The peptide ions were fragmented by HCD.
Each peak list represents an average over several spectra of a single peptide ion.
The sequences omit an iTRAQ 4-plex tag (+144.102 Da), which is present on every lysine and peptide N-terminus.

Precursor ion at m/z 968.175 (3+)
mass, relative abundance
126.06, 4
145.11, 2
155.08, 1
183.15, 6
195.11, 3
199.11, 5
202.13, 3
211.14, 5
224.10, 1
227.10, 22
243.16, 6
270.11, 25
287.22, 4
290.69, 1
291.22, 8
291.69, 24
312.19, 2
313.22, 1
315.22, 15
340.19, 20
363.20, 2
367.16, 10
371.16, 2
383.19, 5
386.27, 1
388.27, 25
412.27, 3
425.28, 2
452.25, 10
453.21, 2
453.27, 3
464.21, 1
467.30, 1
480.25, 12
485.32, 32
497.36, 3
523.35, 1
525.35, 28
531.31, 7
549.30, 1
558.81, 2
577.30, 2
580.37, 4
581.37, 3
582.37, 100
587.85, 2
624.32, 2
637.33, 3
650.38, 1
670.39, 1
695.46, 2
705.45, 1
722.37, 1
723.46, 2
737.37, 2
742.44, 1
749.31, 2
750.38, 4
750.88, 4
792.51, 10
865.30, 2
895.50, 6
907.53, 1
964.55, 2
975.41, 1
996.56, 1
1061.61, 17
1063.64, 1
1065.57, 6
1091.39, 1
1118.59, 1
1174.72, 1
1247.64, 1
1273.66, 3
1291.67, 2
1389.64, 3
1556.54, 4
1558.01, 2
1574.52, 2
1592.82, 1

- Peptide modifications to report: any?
  Modified: yes (phosphorylation on S10).

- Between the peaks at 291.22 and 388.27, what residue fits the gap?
  The separation is 97.05, consistent with proline (P) at residue mass 97.05.

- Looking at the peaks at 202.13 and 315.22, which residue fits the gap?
  For a gap of 113.09, the match is leucine or isoleucine (L/I), with residue mass 113.08.

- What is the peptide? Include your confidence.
  GIPLPTGDTS[Phospho]PEPELLPGDPLPPPK
Estimated confidence: 95%

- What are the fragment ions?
  582.37	y4
485.32	y3
525.35	b4
270.11	PGD internal
388.27	y2
291.69	y4++
227.10	PE internal
340.19	PEL internal
1061.61	y9
315.22	b2
480.25	PGDPL internal
792.51	y6
367.16	PGDP internal
291.22	y1
531.31	y9++
243.16	y3++
1065.57	b10-H3PO4
183.15	IP-CO internal
895.50	b8
211.14	IP internal
199.11	PT internal
383.19	LPGD internal
287.22	a2
497.36	a4
1389.64	b12
412.27	b3
453.27	PELL internal
195.11	PP internal
202.13	b1
371.16	PTGD internal
577.30	PGDPLP internal
587.85	y10++
695.46	y5
1291.67	b12-H3PO4
312.19	LPT internal
145.11	whole tag
705.45	b6-H2O
467.30	y3-H2O
155.08	PG internal
907.53	y7